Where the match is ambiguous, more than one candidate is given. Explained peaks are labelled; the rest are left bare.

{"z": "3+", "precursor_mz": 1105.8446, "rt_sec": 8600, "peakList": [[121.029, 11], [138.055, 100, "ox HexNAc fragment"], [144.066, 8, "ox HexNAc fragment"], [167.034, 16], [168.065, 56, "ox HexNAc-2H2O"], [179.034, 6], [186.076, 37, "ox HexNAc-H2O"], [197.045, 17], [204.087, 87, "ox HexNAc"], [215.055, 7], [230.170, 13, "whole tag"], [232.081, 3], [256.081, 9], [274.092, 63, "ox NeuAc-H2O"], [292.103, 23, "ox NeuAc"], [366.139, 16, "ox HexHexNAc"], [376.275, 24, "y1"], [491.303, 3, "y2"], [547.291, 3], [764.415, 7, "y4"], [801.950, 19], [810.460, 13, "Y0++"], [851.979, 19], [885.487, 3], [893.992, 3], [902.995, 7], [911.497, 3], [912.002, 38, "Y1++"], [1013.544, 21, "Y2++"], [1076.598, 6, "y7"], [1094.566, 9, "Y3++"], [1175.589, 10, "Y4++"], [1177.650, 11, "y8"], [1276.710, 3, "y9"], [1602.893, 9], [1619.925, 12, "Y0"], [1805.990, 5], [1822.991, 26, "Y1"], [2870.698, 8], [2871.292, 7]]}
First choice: [TMT6plex]-N[Glycan:HexNAc3Hex4Fuc1NeuAc1]VTAQIC[Carbamidomethyl]IDK[TMT6plex] with an M+1 precursor - 0.90
Explained intensity: 79% | Backbone bonds with an ion: 6 of 9 | Organism: Homo sapiens | Order not shown by the fragments: A4-I6, C7-I8

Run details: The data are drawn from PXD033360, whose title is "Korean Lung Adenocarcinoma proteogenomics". The sample originates from Homo sapiens. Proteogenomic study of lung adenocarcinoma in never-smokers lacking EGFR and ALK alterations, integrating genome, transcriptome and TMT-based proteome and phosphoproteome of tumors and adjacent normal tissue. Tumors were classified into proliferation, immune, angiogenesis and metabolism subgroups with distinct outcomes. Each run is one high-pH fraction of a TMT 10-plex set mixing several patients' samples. Recorded for this sample: material: lung tissue; clinical group: never-smoker lung adenocarcinoma without EGFR or ALK alteration; extract: tryptic peptides, high-pH reversed-phase fraction, global proteome; fraction: 15. Protease: trypsin. Recorded with HCD fragmentation (instrument: Q Exactive).